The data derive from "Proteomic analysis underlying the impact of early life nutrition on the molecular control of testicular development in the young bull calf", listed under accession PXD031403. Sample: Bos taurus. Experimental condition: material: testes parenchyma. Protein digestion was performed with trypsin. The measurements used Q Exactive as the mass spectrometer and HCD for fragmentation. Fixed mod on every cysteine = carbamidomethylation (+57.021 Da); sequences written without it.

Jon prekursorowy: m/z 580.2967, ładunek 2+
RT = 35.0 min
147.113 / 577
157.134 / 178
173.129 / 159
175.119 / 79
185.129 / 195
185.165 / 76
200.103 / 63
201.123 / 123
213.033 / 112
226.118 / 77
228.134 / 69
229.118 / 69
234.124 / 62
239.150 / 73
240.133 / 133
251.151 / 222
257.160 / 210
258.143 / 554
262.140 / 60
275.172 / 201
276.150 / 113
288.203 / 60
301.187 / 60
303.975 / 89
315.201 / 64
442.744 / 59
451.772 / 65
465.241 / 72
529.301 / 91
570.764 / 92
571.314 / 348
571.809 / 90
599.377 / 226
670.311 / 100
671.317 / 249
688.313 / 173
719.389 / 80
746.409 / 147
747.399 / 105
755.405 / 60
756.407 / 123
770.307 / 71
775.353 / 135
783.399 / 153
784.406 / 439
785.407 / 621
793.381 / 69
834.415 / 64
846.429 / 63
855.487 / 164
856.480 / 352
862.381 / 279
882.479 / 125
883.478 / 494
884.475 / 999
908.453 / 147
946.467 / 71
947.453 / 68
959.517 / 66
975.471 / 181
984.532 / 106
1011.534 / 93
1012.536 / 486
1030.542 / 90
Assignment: ALLSSPEGEEK (99%)
Modified residues: none; Chemical formula: C49H82N12O20; Monoisotopic mass: 1158.5768 Da; Precursor mass error: +1.7 ppm; Matched intensity: 23%; Cleavages seen: 7 of 10; Order not fixed by the main ion series: A1-L2, P6-G8
Assignments:
- y1, 147.113
- y2, 276.150
- y6, 688.313
- y7, 775.353
- y8, 862.381
- y9, 975.471
- b2, 185.129
- b8, 755.405
- y2-18, 258.143
- y6-18, 670.311
- a2, 157.134